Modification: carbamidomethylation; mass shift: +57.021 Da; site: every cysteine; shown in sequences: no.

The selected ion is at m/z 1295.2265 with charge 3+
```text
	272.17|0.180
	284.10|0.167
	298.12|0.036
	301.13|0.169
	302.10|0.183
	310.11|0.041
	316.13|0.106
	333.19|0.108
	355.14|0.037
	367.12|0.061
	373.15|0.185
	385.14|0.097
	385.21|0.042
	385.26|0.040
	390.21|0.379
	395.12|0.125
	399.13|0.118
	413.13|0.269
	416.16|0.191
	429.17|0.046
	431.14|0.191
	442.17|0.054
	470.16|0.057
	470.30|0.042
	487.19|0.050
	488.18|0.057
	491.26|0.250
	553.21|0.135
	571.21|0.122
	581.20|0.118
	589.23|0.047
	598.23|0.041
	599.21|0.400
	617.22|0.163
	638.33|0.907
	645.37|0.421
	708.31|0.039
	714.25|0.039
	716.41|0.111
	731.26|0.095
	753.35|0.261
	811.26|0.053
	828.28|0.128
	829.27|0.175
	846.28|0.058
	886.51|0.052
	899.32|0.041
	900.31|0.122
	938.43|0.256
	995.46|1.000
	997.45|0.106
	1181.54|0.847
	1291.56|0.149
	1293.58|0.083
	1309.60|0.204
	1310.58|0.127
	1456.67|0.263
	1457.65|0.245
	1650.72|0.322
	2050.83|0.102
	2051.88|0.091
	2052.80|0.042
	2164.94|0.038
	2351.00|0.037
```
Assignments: 302.10: b3 | 310.11: int(DGH) | 316.13: int(EW) | 333.19: y3 | 355.14: int(GEW-H2O) | 373.15: int(GEW) | 390.21: y4 | 413.13: b4-H2O | 416.16: int(WND) | 429.17: int(NDAQ) | 431.14: b4 | 487.19: int(GEWN) | 488.18: int(DGEW) | 491.26: y5 | 589.23: a5 | 599.21: b5-H2O | 617.22: b5 | 638.33: y6 | 714.25: b6-NH3 | 731.26: b6 | 753.35: y7 | 828.28: b7-H2O | 829.27: b7-NH3 | 846.28: b7 | 899.32: b8-H2O | 900.31: b8-NH3 | 938.43: y9 | 995.46: y10 | 1181.54: y11 | 1309.60: y12 | 1456.67: y13
Matches:
1. EDGEWNDAQFNLDSVLGNNDGHFQWGGQDFTGSAR, 0.99
PTMs: none | Calculated mass: 3882.6531 Da | Protein match: Cyanovirin-N domain-containing protein (SMACR_00708, A0A8S8ZT63) | Position in protein: 28-62 | Neutral mass: 3882.658 Da | Order not fixed by the main ion series: E1-G3, A8-H22, G27-Q28, S33-R35

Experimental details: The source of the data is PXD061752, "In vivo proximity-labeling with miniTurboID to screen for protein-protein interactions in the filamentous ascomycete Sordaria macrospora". Sample species: Sordaria macrospora. Mycelium grown 3 days in BMM, biotin pulse; lysis, Strep-Tactin affinity capture of biotinylated proteins, SDS-PAGE, in-gel trypsin digestion, C18 StageTips; nanoLC C18 on Q Exactive HF, data-dependent top10 HCD; MaxQuant LFQ. The sample: material: mycelium, biotin affinity-enriched proteins; medium: Biomalt maize medium. Digestion enzyme: trypsin. The instrument was Q Exactive HF. These are deconvoluted peaks, so an ion of higher charge, the precursor included, can appear at its 1+ m/z.